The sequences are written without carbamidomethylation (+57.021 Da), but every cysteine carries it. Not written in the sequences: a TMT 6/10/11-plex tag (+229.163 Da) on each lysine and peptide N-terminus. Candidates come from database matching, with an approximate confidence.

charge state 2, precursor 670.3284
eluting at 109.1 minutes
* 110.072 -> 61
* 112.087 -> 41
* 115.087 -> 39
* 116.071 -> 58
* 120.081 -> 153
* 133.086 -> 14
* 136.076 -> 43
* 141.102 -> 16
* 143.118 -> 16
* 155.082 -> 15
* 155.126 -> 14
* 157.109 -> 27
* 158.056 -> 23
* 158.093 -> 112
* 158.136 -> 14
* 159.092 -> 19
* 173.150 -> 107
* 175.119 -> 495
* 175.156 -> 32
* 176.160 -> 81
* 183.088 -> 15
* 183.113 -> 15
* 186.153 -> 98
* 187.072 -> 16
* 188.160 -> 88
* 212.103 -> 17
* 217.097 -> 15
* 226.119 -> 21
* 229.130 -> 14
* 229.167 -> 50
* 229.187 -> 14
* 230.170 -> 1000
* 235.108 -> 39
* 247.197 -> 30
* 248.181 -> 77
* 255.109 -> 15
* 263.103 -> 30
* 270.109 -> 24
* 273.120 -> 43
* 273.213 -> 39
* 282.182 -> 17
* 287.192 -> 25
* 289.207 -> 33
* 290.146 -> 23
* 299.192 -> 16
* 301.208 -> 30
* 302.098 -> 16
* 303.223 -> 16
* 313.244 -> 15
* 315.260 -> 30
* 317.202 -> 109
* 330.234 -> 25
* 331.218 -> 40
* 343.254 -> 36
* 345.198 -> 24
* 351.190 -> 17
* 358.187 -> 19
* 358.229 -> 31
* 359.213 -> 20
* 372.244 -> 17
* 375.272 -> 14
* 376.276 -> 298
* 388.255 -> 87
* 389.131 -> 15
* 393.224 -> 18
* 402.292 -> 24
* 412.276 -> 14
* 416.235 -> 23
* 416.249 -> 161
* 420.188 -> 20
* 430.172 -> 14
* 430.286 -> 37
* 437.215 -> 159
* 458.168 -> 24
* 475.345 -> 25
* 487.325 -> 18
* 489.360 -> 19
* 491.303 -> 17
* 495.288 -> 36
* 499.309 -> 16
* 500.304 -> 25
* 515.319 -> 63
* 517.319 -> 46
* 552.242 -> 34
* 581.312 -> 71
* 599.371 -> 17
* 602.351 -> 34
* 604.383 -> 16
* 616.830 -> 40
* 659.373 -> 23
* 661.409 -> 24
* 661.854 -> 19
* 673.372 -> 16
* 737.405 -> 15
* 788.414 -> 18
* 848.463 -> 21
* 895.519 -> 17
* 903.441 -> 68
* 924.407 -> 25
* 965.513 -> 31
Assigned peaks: 175.12 (y(1) +R); 290.15 (y(2) +D); 437.22 (y(3) +F); 552.24 (y(4) +D); 924.41 (y(8)); 416.25 (b(1) +W); 515.32 (b(2) +V); 602.35 (b(3) +S); 659.37 (b(4) +G); 788.41 (b(5) +E); 903.44 (b(6) +D); 157.11 (y(1)-H2O); 158.09 (y(1)-NH3); 273.12 (y(2)-NH3); 420.19 (y(3)-NH3); 388.26 (a(1)); 487.33 (a(2)); 302.10 (int(GED)); 389.13 (int(SGED)); 112.09 (imm. R-NH3); 120.08 (imm. F); 159.09 (imm. W); 230.17 (tag ion)
Assignment: WVSGEDFDR
Estimated confidence: 0.99
Mods: only the fixed ones
Molecular formula: C57[13C]4H87N14[15N]O19
Monoisotopic mass: 1338.6407 Da
Share of listed intensity explained: 50%
Bond coverage: 8 of 8
Order not fixed by the main ion series: none

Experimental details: The sample was digested using trypsin. Acquisition: HCD on Q Exactive HF.